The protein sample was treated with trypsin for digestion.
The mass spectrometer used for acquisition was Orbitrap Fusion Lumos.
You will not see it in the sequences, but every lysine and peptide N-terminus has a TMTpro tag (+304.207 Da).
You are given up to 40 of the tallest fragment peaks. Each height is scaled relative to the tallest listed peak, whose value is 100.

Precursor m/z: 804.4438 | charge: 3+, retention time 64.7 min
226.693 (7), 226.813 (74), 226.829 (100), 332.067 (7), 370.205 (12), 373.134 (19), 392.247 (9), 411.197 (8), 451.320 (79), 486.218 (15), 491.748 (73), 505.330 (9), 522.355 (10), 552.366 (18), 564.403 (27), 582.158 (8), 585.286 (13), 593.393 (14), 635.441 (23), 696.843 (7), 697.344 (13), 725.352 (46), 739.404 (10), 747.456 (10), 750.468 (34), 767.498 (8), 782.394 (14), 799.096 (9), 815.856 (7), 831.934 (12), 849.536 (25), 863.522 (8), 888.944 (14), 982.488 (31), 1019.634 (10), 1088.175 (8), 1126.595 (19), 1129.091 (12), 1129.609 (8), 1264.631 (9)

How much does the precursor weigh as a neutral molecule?
The value is 2410.310 Da, the product of (m/z − 1.00728) and 3.

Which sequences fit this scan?
RYDQDPANQGIVDALK (prob. 99%)

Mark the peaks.
b3++ at 370.21, int. PANQ at 411.20, y1 at 451.32, b5++ at 491.75, y2 at 564.40, y3 at 635.44, b9++ at 696.84, b10++ at 725.35, b3 at 739.40, y4 at 750.47, y5 at 849.54, b13++ at 888.94, b5 at 982.49, y7 at 1019.63, b8 at 1264.63

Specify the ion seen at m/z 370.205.
That peak, m/z 370.205, is b3++: the first 3 residues (RYD), charge 2+.

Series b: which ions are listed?
b3, b5, b8, b9, b10 and b13.

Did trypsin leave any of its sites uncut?
The chain stayed uncut after R1, which makes 1.